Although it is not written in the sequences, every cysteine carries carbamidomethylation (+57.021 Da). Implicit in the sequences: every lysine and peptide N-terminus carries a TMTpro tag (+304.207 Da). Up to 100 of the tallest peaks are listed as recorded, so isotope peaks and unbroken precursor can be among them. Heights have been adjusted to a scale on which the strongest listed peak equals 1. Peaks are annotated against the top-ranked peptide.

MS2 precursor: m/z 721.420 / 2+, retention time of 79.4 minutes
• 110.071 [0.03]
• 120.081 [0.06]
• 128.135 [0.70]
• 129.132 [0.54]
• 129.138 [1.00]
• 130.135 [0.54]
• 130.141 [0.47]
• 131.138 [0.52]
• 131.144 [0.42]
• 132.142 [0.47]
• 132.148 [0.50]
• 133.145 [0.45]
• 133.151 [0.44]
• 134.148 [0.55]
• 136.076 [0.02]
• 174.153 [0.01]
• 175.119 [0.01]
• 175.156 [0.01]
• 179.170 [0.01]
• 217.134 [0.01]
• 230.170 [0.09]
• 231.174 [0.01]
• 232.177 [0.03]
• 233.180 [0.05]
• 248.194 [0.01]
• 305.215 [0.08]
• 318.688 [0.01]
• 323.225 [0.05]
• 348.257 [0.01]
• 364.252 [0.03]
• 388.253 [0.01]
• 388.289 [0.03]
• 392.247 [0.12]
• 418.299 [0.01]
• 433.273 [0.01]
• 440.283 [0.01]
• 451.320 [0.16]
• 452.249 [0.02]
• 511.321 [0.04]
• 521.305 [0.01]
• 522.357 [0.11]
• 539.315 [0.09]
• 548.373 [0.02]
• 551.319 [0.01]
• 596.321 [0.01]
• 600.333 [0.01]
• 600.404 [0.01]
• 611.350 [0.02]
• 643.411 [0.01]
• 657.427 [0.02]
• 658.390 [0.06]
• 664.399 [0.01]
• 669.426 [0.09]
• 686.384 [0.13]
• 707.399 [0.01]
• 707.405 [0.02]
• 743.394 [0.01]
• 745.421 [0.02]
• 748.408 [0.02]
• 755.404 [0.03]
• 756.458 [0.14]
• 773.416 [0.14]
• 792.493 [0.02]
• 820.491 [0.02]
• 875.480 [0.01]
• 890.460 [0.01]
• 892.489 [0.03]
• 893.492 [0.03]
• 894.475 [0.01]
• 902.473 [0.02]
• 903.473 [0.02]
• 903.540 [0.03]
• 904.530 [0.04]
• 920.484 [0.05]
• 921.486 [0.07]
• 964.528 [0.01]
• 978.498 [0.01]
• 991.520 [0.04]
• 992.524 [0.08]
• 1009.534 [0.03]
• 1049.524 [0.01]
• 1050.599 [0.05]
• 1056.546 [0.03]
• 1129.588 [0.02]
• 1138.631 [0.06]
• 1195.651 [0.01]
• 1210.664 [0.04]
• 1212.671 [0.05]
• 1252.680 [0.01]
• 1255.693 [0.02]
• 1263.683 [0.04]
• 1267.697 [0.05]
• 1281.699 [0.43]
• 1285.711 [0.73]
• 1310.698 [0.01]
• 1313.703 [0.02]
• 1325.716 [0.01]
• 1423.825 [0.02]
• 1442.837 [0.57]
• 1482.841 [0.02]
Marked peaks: y1 = 451.32, y2 = 522.36, y3 = 669.43, y4 = 756.46, y6 = 1050.60, b1 = 392.25, b2 = 539.32, b3 = 686.38, b4 = 773.42, b5 = 920.48, b6 = 991.52, b2-H2O = 521.31, b4-H2O = 755.40, b5-H2O = 902.47, a1 = 364.25, a2 = 511.32, a3 = 658.39, a4 = 745.42, a5 = 892.49, imm F = 120.08, intact tag = 305.22, tag reporter = 128.14, tag reporter = 129.13, tag reporter = 129.14, tag reporter = 130.14, tag reporter = 130.14, tag reporter = 131.14, tag reporter = 131.14, tag reporter = 132.14, tag reporter = 132.15, tag reporter = 133.15, tag reporter = 133.15, tag reporter = 134.15, b5-H2O 13C = 903.47
Sequences that fit:
#1 SFFSFAK - very high, 99%
PTMs: only the fixed ones
Share of listed intensity explained: 72%
Observed mass: 1440.825 Da
Residues the ladder does not order: none

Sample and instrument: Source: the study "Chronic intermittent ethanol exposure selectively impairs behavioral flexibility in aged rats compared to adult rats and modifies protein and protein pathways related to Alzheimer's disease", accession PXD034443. The sample comes from Rattus norvegicus. Experimental condition: material: hippocampus; time: aged (70 weeks old at start); tmt mix: ethanol gavage and water gavage rats; fraction: 1. Proteins were cut into peptides with trypsin. Tandem mass spectra were obtained on Q Exactive HF.